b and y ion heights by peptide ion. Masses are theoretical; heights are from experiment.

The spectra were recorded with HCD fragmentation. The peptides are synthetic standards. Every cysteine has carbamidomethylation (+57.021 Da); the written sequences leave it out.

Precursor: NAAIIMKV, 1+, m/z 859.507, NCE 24
- [246.181, 12%] y2
- [257.124, 26%] b3
- [370.208, 77%] b4
- [377.222, 20%] y3
- [483.293, 100%] b5
- [490.306, 37%] y4
- [614.333, 56%] b6
- [742.428, 41%] b7

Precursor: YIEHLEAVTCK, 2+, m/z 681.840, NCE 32
- [147.113, 35%] y1
- [277.155, 47%] b2
- [307.143, 84%] y2
- [406.197, 11%] b3
- [408.191, 92%] y3
- [479.245, 100%] y8^2+
- [507.260, 21%] y4
- [528.772, 3%] b9^2+
- [543.256, 39%] b4
- [543.766, 70%] y9^2+
- [578.297, 46%] y5
- [600.308, 30%] y10^2+
- [656.340, 38%] b5
- [707.339, 80%] y6
- [785.383, 34%] b6
- [820.423, 89%] y7
- [856.420, 43%] b7
- [955.488, 33%] b8
- [957.482, 59%] y8
- [1056.536, 11%] b9
- [1086.525, 72%] y9
- [1216.567, 3%] b10

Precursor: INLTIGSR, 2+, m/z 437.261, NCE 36
- [175.119, 34%] y1
- [228.134, 94%] b2
- [262.151, 7%] y2
- [319.172, 50%] y3
- [341.218, 9%] b3
- [432.257, 84%] y4
- [533.304, 100%] y5
- [646.388, 83%] y6
- [760.431, 79%] y7

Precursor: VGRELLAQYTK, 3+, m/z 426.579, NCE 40
- [147.113, 98%] y1
- [157.097, 15%] b2
- [248.160, 98%] y2
- [270.145, 13%] y4^2+
- [313.198, 38%] b3
- [411.224, 64%] y3
- [442.241, 76%] b4
- [539.282, 19%] y4
- [555.325, 100%] b5
- [610.320, 43%] y5
- [668.409, 37%] b6
- [739.446, 11%] b7

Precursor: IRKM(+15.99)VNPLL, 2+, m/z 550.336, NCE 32
- [132.102, 4%] y1
- [245.186, 7%] y2
- [270.192, 4%] b2
- [322.699, 4%] b5^2+
- [342.239, 26%] y3
- [379.721, 16%] b6^2+
- [428.247, 100%] b7^2+
- [484.789, 50%] b8^2+
- [493.794, 4%] y8^2+
- [545.323, 3%] b4
- [644.391, 14%] b5
- [758.434, 77%] b6

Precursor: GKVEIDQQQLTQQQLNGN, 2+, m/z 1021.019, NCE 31
- [133.061, 14%] y1
- [186.124, 48%] b2
- [190.082, 17%] y2
- [285.192, 25%] b3
- [304.125, 45%] y3
- [414.235, 62%] b4
- [417.209, 27%] y4
- [527.319, 80%] b5
- [545.268, 39%] y5
- [642.346, 48%] b6
- [673.326, 20%] y6
- [748.889, 30%] b13^2+
- [770.404, 38%] b7
- [801.385, 25%] y7
- [812.918, 21%] b14^2+
- [869.460, 20%] b15^2+
- [898.463, 57%] b8
- [1026.521, 82%] b9
- [1139.605, 100%] b10
- [1240.653, 61%] b11
- [1368.712, 54%] b12
- [1496.770, 31%] b13
- [1624.829, 27%] b14

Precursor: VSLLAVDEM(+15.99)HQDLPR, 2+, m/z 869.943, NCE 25
- [175.119, 4%] y1
- [187.108, 3%] b2
- [272.172, 39%] y2
- [300.192, 16%] b3
- [385.256, 53%] y3
- [413.276, 18%] b4
- [484.313, 28%] b5
- [500.283, 12%] y4
- [521.243, 3%] y8^2+
- [578.756, 3%] y9^2+
- [583.381, 14%] b6
- [663.809, 31%] y11^2+
- [698.408, 8%] b7
- [720.351, 38%] y12^2+
- [765.400, 20%] y6
- [776.893, 100%] y13^2+
- [820.409, 18%] y14^2+
- [912.436, 15%] y7
- [1041.478, 25%] y8
- [1111.545, 9%] b10
- [1156.505, 66%] y9
- [1239.604, 6%] b11
- [1255.574, 42%] y10
- [1326.611, 32%] y11
- [1354.631, 20%] b12
- [1439.695, 3%] y12
- [1467.715, 18%] b13

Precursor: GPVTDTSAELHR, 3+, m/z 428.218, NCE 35
- [155.081, 80%] b2
- [175.119, 100%] y1
- [254.150, 16%] b3
- [312.178, 39%] y2
- [356.690, 16%] y6^2+
- [407.214, 12%] y7^2+
- [425.262, 42%] y3
- [464.728, 15%] y8^2+
- [515.252, 10%] y9^2+
- [554.305, 35%] y4
- [625.342, 48%] y5
- [712.374, 35%] y6
- [813.421, 31%] y7
- [928.448, 15%] y8

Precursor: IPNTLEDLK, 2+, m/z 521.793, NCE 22
- [147.113, 3%] y1
- [211.144, 6%] b2
- [260.197, 29%] y2
- [325.187, 1%] b3
- [375.224, 1%] y3
- [416.724, 2%] y7^2+
- [426.235, 1%] b4
- [465.251, 100%] y8^2+
- [504.266, 2%] y4
- [539.319, 1%] b5
- [617.350, 3%] y5
- [668.361, 1%] b6
- [718.398, 3%] y6
- [783.388, 22%] b7
- [832.441, 11%] y7
- [896.472, 1%] b8
- [929.494, 14%] y8